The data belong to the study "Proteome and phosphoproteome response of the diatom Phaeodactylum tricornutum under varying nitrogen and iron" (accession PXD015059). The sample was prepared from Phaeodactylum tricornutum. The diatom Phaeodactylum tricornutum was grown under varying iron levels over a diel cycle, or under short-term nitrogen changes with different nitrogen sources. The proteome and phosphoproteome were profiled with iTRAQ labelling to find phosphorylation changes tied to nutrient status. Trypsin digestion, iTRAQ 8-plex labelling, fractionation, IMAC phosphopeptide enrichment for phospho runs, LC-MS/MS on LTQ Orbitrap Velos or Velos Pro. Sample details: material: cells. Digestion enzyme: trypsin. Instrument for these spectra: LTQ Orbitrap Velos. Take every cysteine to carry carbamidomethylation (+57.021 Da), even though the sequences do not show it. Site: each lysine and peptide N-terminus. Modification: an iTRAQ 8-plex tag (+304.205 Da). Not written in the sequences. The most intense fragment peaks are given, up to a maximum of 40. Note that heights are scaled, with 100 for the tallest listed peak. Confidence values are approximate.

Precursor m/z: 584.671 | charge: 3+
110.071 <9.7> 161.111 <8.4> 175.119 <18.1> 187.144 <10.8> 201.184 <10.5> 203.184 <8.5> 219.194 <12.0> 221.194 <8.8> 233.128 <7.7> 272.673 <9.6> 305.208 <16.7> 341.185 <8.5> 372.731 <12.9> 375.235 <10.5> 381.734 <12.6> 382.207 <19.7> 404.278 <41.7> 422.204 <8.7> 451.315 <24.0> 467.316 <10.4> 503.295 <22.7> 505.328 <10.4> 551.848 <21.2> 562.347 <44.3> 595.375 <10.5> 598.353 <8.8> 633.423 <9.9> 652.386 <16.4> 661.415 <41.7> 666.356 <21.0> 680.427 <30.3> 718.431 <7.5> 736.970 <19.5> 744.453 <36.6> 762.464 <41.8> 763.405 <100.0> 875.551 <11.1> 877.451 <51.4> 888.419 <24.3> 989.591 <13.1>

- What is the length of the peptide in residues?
  Number of residues: 13.

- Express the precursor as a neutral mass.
  Computed: 1750.991 Da. Method: (m/z − 1.00728) × 3.

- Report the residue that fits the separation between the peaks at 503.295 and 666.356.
  The observed gap, 163.061, agrees with the residue mass of tyrosine (Y), 163.063.

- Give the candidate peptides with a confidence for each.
  VTGVTLNPYQVTR (99%)

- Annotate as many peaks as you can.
  175.12 (y1) | 375.24 (y3) | 382.21 (y6++) | 404.28 (b1) | 503.30 (y4) | 505.33 (b2) | 562.35 (b3) | 633.42 (a4) | 661.42 (b4) | 666.36 (y5) | 744.45 (b5-H2O) | 762.46 (b5) | 763.41 (y6) | 875.55 (b6) | 877.45 (y7) | 989.59 (b7)

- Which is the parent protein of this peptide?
  Methyltransferase (PTTT1_LOCUS47753, A0A8J9X895), residues 86 to 98.

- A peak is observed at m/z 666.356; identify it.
  mz=666.356; ion=y5; description=the last 5 residues (YQVTR), charge 1+

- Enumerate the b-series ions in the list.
  b1, b2, b3, b4, b5, b6 and b7.

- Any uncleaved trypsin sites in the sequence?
  The peptide contains none.